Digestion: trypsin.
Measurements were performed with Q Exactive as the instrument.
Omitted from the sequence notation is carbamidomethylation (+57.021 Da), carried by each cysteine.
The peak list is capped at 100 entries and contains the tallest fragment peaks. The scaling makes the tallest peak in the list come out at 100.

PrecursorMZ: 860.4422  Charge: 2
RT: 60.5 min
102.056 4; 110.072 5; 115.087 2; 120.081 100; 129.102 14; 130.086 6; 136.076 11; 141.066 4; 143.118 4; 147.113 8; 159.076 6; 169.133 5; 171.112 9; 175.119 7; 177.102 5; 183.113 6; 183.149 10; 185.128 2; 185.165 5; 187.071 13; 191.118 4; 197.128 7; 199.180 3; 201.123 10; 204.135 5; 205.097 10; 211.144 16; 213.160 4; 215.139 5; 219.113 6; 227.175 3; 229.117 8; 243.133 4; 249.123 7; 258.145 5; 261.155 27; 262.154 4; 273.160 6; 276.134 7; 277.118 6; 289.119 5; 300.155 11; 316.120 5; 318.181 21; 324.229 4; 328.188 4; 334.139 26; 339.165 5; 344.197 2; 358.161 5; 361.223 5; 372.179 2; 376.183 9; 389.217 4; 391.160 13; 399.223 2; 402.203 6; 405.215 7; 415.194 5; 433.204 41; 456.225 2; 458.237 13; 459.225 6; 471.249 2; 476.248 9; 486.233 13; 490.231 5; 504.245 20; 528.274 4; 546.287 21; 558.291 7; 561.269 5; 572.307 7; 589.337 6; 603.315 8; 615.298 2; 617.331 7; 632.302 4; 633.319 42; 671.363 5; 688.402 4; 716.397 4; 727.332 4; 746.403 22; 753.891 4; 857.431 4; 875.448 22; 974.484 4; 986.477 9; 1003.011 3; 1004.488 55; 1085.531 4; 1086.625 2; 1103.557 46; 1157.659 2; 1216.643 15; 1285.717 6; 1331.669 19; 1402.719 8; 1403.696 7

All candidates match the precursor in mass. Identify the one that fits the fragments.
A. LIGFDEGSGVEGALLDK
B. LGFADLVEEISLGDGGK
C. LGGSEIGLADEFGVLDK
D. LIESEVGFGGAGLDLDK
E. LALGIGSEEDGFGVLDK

It's B: LGFADLVEEISLGDGGK. b and y ions that find a matching peak: 3 for A, 20 for B, 2 for C, 4 for D and 3 for E.

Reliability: 99%
Annotated peaks: immonium F = 120.081, y10 = 1004.488, y11 = 1103.557, y7 = 633.319, y5 = 433.204, y3 = 261.155, internal-FAD = 334.139, y9 = 875.448, y8 = 746.403, b3 = 318.181, y6 = 546.287, b5 = 504.245, y13 = 1331.669, y12 = 1216.643, y1-H2O = 129.102, internal-GFAD = 391.160, b5-H2O = 486.233, internal-AD = 187.071, internal-ADL = 300.155, internal-GF = 205.097, internal-IS = 201.123, y4 = 376.183, b2 = 171.112, y10-H2O = 986.477, a5 = 476.248, y1 = 147.113, internal-DL = 229.117, b6 = 617.331, internal-GFA = 276.134, a6 = 589.337, internal-AD-CO = 159.076, internal-IS-H2O = 183.113, internal-FA = 219.113, y1-NH3 = 130.086, internal-LV-CO = 185.165, internal-VEE = 358.161, a4 = 361.223, internal-SLG = 258.145, internal-EI-CO = 215.139, y5-H2O = 415.194, internal-GF-CO = 177.102, y2 = 204.135, internal-LV = 213.160, immonium E = 102.056, b9 = 974.484, y6-H2O = 528.274, y9-H2O = 857.431, b4 = 389.217, b7 = 716.397, a7 = 688.402, internal-DLV = 328.188, a2 = 143.118, internal-EI = 243.133, internal-FA-CO = 191.118, internal-LVEE = 471.249, internal-ADLV = 399.223, internal-EEI = 372.179